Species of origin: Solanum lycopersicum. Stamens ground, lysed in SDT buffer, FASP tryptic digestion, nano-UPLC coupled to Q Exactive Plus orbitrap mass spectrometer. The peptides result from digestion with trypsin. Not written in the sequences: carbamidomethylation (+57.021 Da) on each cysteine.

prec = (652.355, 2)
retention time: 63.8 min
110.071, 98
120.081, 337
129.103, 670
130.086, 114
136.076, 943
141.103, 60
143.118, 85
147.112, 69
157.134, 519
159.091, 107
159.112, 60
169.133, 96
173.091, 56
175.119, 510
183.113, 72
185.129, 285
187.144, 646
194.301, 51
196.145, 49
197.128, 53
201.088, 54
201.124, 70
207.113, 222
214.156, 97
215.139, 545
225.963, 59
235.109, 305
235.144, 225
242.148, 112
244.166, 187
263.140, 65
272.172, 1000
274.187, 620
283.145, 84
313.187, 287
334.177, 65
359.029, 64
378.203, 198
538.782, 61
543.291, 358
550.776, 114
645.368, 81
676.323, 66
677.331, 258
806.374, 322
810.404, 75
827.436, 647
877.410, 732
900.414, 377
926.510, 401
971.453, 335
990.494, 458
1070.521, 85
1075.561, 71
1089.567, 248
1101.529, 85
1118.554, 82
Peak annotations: {"175.12": "y1 +R", "274.19": "y2 +V", "543.29": "y5 +PGD", "827.44": "y8 +GNL", "926.51": "y9 +V", "1089.57": "y10 +Y", "215.14": "b2 +TL", "378.20": "b3 +Y", "810.40": "y8-NH3", "197.13": "b2-H2O", "187.14": "a2", "136.08": "immonium Y"}
Proposed peptides: {"TLYVGNLPGDVR": "confident"}
Calculated mass: 1302.6932 Da; Share of listed intensity explained: 37%; Bonds covered: 6 of 11; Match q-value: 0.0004; Organism: Solanum lycopersicum